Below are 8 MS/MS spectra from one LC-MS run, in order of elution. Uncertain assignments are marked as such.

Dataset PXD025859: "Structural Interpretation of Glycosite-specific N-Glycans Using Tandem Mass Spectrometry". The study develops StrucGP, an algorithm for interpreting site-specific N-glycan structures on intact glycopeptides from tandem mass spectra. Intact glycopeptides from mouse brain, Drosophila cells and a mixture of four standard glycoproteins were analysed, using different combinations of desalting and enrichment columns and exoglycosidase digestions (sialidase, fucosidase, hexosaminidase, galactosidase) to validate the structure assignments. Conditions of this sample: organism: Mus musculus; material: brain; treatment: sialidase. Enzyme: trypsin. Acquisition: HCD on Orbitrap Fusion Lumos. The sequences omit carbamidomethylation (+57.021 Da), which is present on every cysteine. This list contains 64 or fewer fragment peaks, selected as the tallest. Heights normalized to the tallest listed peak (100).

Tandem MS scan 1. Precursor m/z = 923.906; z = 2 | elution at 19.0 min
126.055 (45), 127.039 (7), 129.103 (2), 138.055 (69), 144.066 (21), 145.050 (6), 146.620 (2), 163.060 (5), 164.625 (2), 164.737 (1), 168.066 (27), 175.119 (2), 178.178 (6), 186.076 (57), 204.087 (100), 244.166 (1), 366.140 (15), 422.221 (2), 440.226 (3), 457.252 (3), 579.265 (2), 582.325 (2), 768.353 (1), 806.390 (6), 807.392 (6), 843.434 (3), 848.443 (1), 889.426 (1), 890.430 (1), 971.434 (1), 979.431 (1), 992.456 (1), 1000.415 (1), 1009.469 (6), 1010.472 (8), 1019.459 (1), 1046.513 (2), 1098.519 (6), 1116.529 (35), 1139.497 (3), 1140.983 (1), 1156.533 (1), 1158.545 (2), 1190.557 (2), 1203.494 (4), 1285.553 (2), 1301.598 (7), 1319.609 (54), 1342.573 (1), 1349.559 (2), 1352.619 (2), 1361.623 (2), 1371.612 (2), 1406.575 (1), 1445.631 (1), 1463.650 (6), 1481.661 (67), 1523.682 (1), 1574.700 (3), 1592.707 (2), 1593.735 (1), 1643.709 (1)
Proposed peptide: no confident match

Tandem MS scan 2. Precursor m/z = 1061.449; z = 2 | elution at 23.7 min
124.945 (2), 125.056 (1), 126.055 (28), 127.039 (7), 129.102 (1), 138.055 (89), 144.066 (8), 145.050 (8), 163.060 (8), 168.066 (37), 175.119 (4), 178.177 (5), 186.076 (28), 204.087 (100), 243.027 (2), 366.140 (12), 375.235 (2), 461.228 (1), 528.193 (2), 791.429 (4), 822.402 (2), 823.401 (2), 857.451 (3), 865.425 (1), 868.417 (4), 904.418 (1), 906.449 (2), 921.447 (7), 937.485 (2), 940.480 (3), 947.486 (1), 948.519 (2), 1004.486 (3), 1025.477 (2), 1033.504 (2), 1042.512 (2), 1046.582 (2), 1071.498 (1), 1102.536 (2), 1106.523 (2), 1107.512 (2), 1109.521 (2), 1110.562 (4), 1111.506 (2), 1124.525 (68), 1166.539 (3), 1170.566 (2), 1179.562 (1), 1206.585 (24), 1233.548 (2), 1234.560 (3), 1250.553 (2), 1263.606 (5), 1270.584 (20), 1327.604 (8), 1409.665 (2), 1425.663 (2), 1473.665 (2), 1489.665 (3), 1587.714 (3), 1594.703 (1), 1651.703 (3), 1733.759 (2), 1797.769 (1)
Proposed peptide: AM[Oxidation]DNVTVR plus an N-glycan near 1200 Da; its composition is open (confidence 0.90)
Ions assigned:
124.945 2 ?
125.056 1 ?
126.055 28 ?
127.039 7 ?
129.102 1 ?
138.055 89 oxonium HexNAc fragment
144.066 8 oxonium HexNAc fragment
145.050 8 ?
163.060 8 ?
168.066 37 oxonium HexNAc-2H2O
175.119 4 y1
178.177 5 ?
186.076 28 oxonium HexNAc-H2O
204.087 100 oxonium HexNAc
243.027 2 ?
366.140 12 oxonium HexHexNAc
375.235 2 y3
461.228 1 Y0^2+
528.193 2 oxonium Hex2HexNAc
791.429 4 ?
822.402 2 ?
823.401 2 ?
857.451 3 ?
865.425 1 ?
868.417 4 ?
904.418 1 ?
906.449 2 ?
921.447 7 Y0
937.485 2 ?
940.480 3 ?
947.486 1 ?
948.519 2 ?
1004.486 3 ?
1025.477 2 ?
1033.504 2 ?
1042.512 2 ?
1046.582 2 ?
1071.498 1 ?
1102.536 2 ?
1106.523 2 ?
1107.512 2 ?
1109.521 2 ?
1110.562 4 ?
1111.506 2 ?
1124.525 68 Y1
1166.539 3 ?
1170.566 2 ?
1179.562 1 ?
1206.585 24 ?
1233.548 2 ?
1234.560 3 ?
1250.553 2 ?
1263.606 5 ?
1270.584 20 Y1+Fuc
1327.604 8 Y2
1409.665 2 ?
1425.663 2 ?
1473.665 2 Y2+Fuc
1489.665 3 Y3
1587.714 3 ?
1594.703 1 ?
1651.703 3 Y4
1733.759 2 ?
1797.769 1 ?

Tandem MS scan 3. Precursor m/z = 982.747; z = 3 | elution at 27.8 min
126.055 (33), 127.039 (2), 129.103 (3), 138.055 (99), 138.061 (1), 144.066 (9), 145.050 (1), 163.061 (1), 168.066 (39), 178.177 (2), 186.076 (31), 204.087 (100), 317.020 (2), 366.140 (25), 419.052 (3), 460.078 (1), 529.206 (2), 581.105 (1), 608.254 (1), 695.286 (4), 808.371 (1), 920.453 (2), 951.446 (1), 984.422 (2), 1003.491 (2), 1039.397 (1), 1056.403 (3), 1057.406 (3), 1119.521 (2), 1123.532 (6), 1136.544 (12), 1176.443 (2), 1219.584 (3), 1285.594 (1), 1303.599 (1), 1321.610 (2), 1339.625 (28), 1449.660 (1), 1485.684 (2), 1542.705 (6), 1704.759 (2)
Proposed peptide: ITN[Glycan:HexNAc5Hex4Fuc1]ISSDDSGK (confidence 0.90)
Share of listed intensity explained: 81%
Ions assigned:
126.055 33 ?
127.039 2 ?
129.103 3 y1-18
138.055 99 oxonium HexNAc fragment
138.061 1 ?
144.066 9 oxonium HexNAc fragment
145.050 1 ?
163.061 1 ?
168.066 39 oxonium HexNAc-2H2O
178.177 2 ?
186.076 31 oxonium HexNAc-H2O
204.087 100 oxonium HexNAc
317.020 2 ?
366.140 25 oxonium HexHexNAc
419.052 3 ?
460.078 1 ?
529.206 2 ?
581.105 1 ?
608.254 1 y6
695.286 4 y7
808.371 1 y8
920.453 2 ?
951.446 1 ?
984.422 2 ?
1003.491 2 ?
1039.397 1 ?
1056.403 3 ?
1057.406 3 ?
1119.521 2 ?
1123.532 6 ?
1136.544 12 Y0
1176.443 2 ?
1219.584 3 ?
1285.594 1 ?
1303.599 1 ?
1321.610 2 ?
1339.625 28 Y1
1449.660 1 ?
1485.684 2 Y1+Fuc
1542.705 6 Y2
1704.759 2 Y3

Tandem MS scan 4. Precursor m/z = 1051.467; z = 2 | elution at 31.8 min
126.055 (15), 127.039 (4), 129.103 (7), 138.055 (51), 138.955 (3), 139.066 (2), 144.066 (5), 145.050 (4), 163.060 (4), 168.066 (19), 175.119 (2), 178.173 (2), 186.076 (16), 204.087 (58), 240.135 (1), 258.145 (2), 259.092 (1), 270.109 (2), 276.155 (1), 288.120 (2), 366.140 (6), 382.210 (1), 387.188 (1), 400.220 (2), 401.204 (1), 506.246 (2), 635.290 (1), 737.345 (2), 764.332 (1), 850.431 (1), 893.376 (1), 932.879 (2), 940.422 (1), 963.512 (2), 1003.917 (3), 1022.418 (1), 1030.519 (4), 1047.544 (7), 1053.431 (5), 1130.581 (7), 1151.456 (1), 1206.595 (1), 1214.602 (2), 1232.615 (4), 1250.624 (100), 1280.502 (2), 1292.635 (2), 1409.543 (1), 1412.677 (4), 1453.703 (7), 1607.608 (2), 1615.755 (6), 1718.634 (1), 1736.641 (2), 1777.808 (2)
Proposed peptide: GTEILGN[Glycan:HexNAc2Hex4]STR (confidence 0.90)
Share of listed intensity explained: 73%
Ions assigned:
126.055 15 ?
127.039 4 ?
129.103 7 ?
138.055 51 oxonium HexNAc fragment
138.955 3 ?
139.066 2 ?
144.066 5 oxonium HexNAc fragment
145.050 4 ?
163.060 4 ?
168.066 19 oxonium HexNAc-2H2O
175.119 2 y1
178.173 2 ?
186.076 16 oxonium HexNAc-H2O
204.087 58 oxonium HexNAc
240.135 1 ?
258.145 2 ?
259.092 1 ?
270.109 2 b3-18
276.155 1 ?
288.120 2 b3
366.140 6 oxonium HexHexNAc
382.210 1 ?
387.188 1 ?
400.220 2 ?
401.204 1 b4
506.246 2 ?
635.290 1 ?
737.345 2 ?
764.332 1 ?
850.431 1 ?
893.376 1 ?
932.879 2 ?
940.422 1 ?
963.512 2 ?
1003.917 3 ?
1022.418 1 ?
1030.519 4 ?
1047.544 7 Y0
1053.431 5 ?
1130.581 7 ?
1151.456 1 ?
1206.595 1 ?
1214.602 2 ?
1232.615 4 ?
1250.624 100 Y1
1280.502 2 ?
1292.635 2 ?
1409.543 1 ?
1412.677 4 ?
1453.703 7 Y2
1607.608 2 ?
1615.755 6 Y3
1718.634 1 ?
1736.641 2 ?
1777.808 2 Y4

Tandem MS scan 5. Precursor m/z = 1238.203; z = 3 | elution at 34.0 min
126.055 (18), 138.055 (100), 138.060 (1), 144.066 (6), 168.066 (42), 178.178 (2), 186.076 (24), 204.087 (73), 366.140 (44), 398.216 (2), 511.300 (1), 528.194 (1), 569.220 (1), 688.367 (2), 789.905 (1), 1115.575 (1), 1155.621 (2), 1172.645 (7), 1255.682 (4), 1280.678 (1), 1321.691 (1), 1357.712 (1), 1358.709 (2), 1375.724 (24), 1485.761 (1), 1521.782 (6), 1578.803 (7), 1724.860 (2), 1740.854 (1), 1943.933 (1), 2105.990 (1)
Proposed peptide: LVN[Glycan:HexNAc7Hex6Fuc1]STFLHNK (confidence 0.90)
Share of listed intensity explained: 90%
Ions assigned:
126.055 18 ?
138.055 100 oxonium HexNAc fragment
138.060 1 ?
144.066 6 oxonium HexNAc fragment
168.066 42 oxonium HexNAc-2H2O
178.178 2 ?
186.076 24 oxonium HexNAc-H2O
204.087 73 oxonium HexNAc
366.140 44 oxonium HexHexNAc
398.216 2 y3
511.300 1 y4
528.194 1 oxonium Hex2HexNAc
569.220 1 ?
688.367 2 Y1^2+
789.905 1 Y2^2+
1115.575 1 ?
1155.621 2 ?
1172.645 7 Y0
1255.682 4 ?
1280.678 1 ?
1321.691 1 ?
1357.712 1 ?
1358.709 2 ?
1375.724 24 Y1
1485.761 1 ?
1521.782 6 Y1+Fuc
1578.803 7 Y2
1724.860 2 Y2+Fuc
1740.854 1 Y3
1943.933 1 ?
2105.990 1 ?

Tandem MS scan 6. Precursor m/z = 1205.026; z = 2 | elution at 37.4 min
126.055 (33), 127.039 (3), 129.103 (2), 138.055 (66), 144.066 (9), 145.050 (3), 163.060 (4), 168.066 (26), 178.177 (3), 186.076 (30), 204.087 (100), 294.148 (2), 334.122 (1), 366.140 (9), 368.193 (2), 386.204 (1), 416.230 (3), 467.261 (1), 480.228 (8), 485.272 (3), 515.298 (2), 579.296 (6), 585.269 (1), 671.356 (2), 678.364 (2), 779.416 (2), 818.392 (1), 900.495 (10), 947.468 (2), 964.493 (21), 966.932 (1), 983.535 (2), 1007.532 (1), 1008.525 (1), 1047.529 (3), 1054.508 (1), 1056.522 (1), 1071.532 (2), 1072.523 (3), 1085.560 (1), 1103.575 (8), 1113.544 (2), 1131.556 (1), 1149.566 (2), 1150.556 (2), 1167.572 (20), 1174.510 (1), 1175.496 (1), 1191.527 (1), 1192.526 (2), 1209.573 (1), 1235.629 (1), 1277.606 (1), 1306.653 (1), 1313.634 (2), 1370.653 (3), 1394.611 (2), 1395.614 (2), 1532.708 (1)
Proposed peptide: NATVVWM[Oxidation]K plus an N-glycan near 1445 Da; its composition is open (confidence 0.90)
Ions assigned:
126.055 33 ?
127.039 3 ?
129.103 2 y1-18
138.055 66 oxonium HexNAc fragment
144.066 9 oxonium HexNAc fragment
145.050 3 ?
163.060 4 ?
168.066 26 oxonium HexNAc-2H2O
178.177 3 ?
186.076 30 oxonium HexNAc-H2O
204.087 100 oxonium HexNAc
294.148 2 y2
334.122 1 internal WM[Oxidation]
366.140 9 oxonium HexHexNAc
368.193 2 b4-18
386.204 1 b4
416.230 3 y3-64
467.261 1 b5-18
480.228 8 y3
485.272 3 b5
515.298 2 y4-64
579.296 6 y4
585.269 1 ?
671.356 2 b6
678.364 2 y5
779.416 2 y6
818.392 1 b7
900.495 10 ?
947.468 2 ?
964.493 21 Y0
966.932 1 ?
983.535 2 ?
1007.532 1 ?
1008.525 1 ?
1047.529 3 ?
1054.508 1 ?
1056.522 1 ?
1071.532 2 ?
1072.523 3 ?
1085.560 1 ?
1103.575 8 ?
1113.544 2 ?
1131.556 1 ?
1149.566 2 ?
1150.556 2 ?
1167.572 20 Y1
1174.510 1 ?
1175.496 1 ?
1191.527 1 ?
1192.526 2 ?
1209.573 1 ?
1235.629 1 ?
1277.606 1 ?
1306.653 1 ?
1313.634 2 Y1+Fuc
1370.653 3 Y2
1394.611 2 ?
1395.614 2 ?
1532.708 1 Y3

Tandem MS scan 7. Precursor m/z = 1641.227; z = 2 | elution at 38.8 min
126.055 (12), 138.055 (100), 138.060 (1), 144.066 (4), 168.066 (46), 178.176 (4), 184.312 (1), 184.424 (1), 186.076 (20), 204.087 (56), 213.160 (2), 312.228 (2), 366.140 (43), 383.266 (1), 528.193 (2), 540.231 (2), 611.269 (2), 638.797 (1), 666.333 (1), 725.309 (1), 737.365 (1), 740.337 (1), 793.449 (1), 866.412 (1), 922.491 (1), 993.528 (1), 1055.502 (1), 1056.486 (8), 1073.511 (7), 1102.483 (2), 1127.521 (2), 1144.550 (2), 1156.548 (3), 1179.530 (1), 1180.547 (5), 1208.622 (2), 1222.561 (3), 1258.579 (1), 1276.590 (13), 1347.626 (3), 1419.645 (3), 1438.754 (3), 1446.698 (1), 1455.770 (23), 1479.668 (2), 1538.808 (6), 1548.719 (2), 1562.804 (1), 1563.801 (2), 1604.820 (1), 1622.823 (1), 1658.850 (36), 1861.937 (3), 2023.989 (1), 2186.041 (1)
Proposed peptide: VLVAPPSEEAN[Glycan:HexNAc5Hex5]TTK (confidence 0.90)
Share of listed intensity explained: 82%
Ions assigned:
126.055 12 ?
138.055 100 oxonium HexNAc fragment
138.060 1 ?
144.066 4 oxonium HexNAc fragment
168.066 46 oxonium HexNAc-2H2O
178.176 4 ?
184.312 1 ?
184.424 1 ?
186.076 20 oxonium HexNAc-H2O
204.087 56 oxonium HexNAc
213.160 2 b2
312.228 2 b3
366.140 43 oxonium HexHexNAc
383.266 1 b4
528.193 2 oxonium Hex2HexNAc
540.231 2 internal PPSEE
611.269 2 internal PPSEEA
638.797 1 ?
666.333 1 ?
725.309 1 ?
737.365 1 ?
740.337 1 ?
793.449 1 b8
866.412 1 ?
922.491 1 b9
993.528 1 b10
1055.502 1 y10-18
1056.486 8 y10-17
1073.511 7 y10
1102.483 2 ?
1127.521 2 y11-17
1144.550 2 y11
1156.548 3 ?
1179.530 1 ?
1180.547 5 ?
1208.622 2 b12
1222.561 3 ?
1258.579 1 ?
1276.590 13 ?
1347.626 3 ?
1419.645 3 ?
1438.754 3 ?
1446.698 1 ?
1455.770 23 Y0
1479.668 2 ?
1538.808 6 ?
1548.719 2 ?
1562.804 1 ?
1563.801 2 ?
1604.820 1 ?
1622.823 1 ?
1658.850 36 Y1
1861.937 3 Y2
2023.989 1 Y3
2186.041 1 Y4

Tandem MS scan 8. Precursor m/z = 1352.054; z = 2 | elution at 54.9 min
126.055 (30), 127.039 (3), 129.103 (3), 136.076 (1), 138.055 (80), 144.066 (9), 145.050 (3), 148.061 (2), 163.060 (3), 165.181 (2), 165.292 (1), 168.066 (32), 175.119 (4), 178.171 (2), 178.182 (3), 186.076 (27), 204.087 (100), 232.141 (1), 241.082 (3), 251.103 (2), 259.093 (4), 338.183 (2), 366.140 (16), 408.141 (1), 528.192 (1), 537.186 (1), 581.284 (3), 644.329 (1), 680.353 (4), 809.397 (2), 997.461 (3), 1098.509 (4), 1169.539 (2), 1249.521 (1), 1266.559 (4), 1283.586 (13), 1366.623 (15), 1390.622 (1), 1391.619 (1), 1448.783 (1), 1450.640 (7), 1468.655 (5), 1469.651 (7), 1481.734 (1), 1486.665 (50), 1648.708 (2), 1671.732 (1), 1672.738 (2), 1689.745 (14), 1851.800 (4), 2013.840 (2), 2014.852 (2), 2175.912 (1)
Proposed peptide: N[Glycan:HexNAc3Hex5]ATGMEVGWYR (confidence 0.90)
Share of listed intensity explained: 77%
Ions assigned:
126.055 30 ?
127.039 3 ?
129.103 3 ?
136.076 1 Y immonium
138.055 80 oxonium HexNAc fragment
144.066 9 oxonium HexNAc fragment
145.050 3 ?
148.061 2 ?
163.060 3 ?
165.181 2 ?
165.292 1 ?
168.066 32 oxonium HexNAc-2H2O
175.119 4 y1
178.171 2 ?
178.182 3 ?
186.076 27 oxonium HexNAc-H2O
204.087 100 oxonium HexNAc
232.141 1 ?
241.082 3 ?
251.103 2 ?
259.093 4 ?
338.183 2 y2
366.140 16 oxonium HexHexNAc
408.141 1 ?
528.192 1 oxonium Hex2HexNAc
537.186 1 ?
581.284 3 y4
644.329 1 ?
680.353 4 y5
809.397 2 y6
997.461 3 y8
1098.509 4 y9
1169.539 2 y10
1249.521 1 ?
1266.559 4 ?
1283.586 13 Y0
1366.623 15 ?
1390.622 1 ?
1391.619 1 ?
1448.783 1 ?
1450.640 7 ?
1468.655 5 ?
1469.651 7 ?
1481.734 1 ?
1486.665 50 Y1
1648.708 2 ?
1671.732 1 ?
1672.738 2 ?
1689.745 14 Y2
1851.800 4 Y3
2013.840 2 Y4
2014.852 2 Y4 13C
2175.912 1 Y5